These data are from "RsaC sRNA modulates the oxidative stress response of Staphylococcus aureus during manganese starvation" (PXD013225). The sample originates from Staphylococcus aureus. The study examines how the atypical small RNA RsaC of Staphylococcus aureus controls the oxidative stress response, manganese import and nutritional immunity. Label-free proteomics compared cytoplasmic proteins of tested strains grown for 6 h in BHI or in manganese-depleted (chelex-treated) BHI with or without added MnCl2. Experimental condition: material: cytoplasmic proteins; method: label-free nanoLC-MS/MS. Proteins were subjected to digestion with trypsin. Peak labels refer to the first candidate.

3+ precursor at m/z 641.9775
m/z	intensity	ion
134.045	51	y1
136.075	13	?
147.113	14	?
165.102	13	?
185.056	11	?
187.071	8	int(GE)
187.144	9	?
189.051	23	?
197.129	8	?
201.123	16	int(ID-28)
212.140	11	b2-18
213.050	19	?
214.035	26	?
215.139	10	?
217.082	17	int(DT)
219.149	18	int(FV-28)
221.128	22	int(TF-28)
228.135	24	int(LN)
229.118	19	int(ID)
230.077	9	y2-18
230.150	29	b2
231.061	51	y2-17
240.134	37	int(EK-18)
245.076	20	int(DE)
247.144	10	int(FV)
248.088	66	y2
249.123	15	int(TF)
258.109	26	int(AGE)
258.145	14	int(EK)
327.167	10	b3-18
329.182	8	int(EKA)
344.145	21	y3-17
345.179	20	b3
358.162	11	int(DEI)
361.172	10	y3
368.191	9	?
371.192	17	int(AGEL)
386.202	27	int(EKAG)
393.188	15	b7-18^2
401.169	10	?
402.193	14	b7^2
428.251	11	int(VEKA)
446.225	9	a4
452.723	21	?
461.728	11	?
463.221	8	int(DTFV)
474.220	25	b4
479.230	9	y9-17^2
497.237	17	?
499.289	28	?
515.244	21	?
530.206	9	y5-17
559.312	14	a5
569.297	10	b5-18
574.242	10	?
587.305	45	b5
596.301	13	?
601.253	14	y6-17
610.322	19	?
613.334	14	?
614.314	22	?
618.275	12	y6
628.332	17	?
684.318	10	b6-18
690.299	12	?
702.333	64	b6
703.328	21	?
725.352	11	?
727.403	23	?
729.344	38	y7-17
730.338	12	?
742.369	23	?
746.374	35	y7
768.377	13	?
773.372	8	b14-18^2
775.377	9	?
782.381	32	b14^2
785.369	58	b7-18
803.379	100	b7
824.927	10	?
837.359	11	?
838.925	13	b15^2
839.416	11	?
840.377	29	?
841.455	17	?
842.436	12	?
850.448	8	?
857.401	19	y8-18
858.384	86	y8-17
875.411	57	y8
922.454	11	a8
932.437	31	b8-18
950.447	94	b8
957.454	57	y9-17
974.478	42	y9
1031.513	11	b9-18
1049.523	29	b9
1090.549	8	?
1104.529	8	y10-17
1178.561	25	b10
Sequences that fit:
1. TKDEIDTFVEKAGELND: 99%
Modifications: none
Molecular formula: C82H130N20O33
Monoisotopic mass: 1922.9109 Da
Precursor error: -0.1 ppm
Explained intensity: 73%
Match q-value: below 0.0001
From protein: Probable glycine dehydrogenase (decarboxylating) subunit 1 (gcvPA, P64217)
Protein's organism: Staphylococcus aureus
Residues the ladder does not order: T1-K2, A12-E14